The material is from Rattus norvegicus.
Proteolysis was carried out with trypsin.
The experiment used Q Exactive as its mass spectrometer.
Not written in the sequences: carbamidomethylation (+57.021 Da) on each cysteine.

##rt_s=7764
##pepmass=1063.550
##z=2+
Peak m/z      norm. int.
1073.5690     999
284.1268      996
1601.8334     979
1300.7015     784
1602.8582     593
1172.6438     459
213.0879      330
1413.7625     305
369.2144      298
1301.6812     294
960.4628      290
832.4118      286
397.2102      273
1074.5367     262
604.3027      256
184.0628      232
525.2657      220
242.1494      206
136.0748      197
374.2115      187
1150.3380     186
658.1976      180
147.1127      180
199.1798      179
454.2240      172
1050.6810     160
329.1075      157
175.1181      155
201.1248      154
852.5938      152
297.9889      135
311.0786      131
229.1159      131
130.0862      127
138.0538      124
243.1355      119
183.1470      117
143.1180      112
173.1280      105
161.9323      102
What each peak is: 175.1181: y(1) +R, 374.2115: y(3) +AQ, 604.3027: y(5) +TE, 832.4118: y(7) +EV, 960.4628: y(8) +Q, 1073.5690: y(9) +L, 1172.6438: y(10) +V, 1300.7015: y(11) +Q, 1413.7625: y(12) +L, 1601.8334: y(14) +GM, 284.1268: b(3) +APD, 397.2102: b(4) +L, 525.2657: b(5) +Q, 369.2144: a(4), 173.1280: int VT-CO, 201.1248: int VT, 213.0879: int PD, 229.1159: int DL, 242.1494: int LQ
Proposed peptides:
1) APDLQGMLQVLQEVTEAQR (confidence 99%)
Observed mass: 2125.085 Da
Order not fixed by the main ion series: A1-D3, G6-M7, E13-V14, T15-E16, A17-Q18